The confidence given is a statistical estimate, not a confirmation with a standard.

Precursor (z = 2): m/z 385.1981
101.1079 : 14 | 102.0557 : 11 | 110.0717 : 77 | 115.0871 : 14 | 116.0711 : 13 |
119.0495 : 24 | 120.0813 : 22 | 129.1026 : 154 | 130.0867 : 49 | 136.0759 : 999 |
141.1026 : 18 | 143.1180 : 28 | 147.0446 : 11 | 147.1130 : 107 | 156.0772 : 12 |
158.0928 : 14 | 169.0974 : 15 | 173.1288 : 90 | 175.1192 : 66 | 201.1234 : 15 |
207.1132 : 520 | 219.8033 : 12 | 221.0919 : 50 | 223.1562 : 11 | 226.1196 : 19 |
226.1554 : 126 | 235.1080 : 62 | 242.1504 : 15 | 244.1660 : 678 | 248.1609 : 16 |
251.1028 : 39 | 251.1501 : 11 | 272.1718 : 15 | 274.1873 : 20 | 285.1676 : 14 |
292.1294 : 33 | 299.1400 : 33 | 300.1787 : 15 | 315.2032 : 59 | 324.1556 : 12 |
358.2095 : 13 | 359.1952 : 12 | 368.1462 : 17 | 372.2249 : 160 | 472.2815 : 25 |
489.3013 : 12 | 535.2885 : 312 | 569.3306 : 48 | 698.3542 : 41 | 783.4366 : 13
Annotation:
- y1 +K, 147.1130
- y2 +P, 244.1660
- y3 +A, 315.2032
- y4 +G, 372.2249
- y5 +Y, 535.2885
- y6 +Y, 698.3542
- b2 +AY, 235.1080
- y1-H2O, 129.1026
- y1-NH3, 130.0867
- y2-H2O, 226.1554
- a2, 207.1132
- int(AP-CO), 141.1026
- int(AP), 169.0974
- int(YG), 221.0919
- int(GAP), 226.1196
- int(YGA), 292.1294
- imm K, 101.1079
- imm Y, 136.0759
What it could be:
- AYYGAPK, 0.99
Cleavages seen: 6 of 6 | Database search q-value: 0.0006

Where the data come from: Digestion of the proteins employed trypsin. The instrument in this experiment was Q Exactive.